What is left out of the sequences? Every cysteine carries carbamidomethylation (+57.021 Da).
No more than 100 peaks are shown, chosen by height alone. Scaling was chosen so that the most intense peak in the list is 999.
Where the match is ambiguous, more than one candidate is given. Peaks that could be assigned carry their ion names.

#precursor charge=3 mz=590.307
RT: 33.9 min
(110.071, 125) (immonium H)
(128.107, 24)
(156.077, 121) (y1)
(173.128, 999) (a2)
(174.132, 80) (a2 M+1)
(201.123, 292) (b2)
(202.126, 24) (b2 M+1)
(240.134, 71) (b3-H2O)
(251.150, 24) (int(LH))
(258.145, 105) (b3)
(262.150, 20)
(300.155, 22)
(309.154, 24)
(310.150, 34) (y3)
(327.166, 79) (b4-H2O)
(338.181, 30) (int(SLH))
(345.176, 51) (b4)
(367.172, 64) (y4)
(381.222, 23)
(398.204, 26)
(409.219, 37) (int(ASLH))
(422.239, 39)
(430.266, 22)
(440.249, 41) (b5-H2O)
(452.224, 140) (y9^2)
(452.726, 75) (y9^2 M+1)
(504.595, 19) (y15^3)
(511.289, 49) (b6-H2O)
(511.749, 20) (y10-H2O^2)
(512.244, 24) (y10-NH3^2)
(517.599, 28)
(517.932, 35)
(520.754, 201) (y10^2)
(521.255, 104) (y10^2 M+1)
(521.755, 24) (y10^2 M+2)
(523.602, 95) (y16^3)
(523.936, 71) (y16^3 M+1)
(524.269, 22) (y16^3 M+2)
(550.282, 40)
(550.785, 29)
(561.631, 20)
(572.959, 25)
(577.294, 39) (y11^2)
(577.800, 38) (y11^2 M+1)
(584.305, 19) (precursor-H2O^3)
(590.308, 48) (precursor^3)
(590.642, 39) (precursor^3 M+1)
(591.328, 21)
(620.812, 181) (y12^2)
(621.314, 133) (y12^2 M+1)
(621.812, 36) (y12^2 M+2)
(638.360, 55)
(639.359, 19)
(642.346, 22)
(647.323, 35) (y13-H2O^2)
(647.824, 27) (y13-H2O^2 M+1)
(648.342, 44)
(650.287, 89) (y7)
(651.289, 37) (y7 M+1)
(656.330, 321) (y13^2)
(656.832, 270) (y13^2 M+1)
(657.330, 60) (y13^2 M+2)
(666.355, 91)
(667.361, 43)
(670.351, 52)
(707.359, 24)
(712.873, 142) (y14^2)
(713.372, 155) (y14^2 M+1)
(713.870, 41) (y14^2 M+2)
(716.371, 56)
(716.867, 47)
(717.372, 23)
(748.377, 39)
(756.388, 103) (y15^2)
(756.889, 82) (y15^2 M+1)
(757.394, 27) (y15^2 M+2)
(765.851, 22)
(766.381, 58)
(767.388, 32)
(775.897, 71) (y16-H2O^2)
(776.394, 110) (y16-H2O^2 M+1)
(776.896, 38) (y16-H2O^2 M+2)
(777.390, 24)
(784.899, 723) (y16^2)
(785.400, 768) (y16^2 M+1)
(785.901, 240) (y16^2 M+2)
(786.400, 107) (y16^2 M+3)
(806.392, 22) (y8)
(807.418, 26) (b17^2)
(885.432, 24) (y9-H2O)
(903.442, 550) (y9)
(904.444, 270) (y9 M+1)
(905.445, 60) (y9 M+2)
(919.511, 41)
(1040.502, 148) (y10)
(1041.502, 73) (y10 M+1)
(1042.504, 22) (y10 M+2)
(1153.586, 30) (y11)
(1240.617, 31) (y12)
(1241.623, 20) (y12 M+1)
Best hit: SLGSLASLHPRPGEGPGH (99%)
Share of listed intensity explained: 88%; Backbone bonds with an ion: 13 of 17; Protein's organism: Homo sapiens; Measured neutral mass: 1767.899 Da; Order not shown by the fragments: S1-L2, P12-E14, P16-G17

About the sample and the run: The sample originates from Homo sapiens. Method used for fragmentation: HCD.